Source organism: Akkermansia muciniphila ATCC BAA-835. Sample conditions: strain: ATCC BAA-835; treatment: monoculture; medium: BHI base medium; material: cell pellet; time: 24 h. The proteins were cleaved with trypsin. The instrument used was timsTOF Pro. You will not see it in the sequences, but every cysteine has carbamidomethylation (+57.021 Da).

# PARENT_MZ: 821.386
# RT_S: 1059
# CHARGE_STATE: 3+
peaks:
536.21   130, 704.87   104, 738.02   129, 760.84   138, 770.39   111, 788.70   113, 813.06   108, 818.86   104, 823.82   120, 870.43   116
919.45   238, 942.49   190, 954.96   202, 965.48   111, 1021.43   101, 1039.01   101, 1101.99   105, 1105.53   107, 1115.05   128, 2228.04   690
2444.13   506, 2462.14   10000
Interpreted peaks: 942.49 -> y8 | 919.45 -> y16^2 | 954.96 -> y17^2 | 2228.04 -> y19 | 760.84 -> b13^2 | 1101.99 -> b19^2 | 1105.53 -> y19-18^2 | 536.21 -> b4-18 | 2462.14 -> p
Likeliest peptide: SFTW(diox)ATEAEKEHADFYSVALK
Certainty: 40%
Close rivals: something unlisted (60%)
Measured neutral mass: 2461.136 Da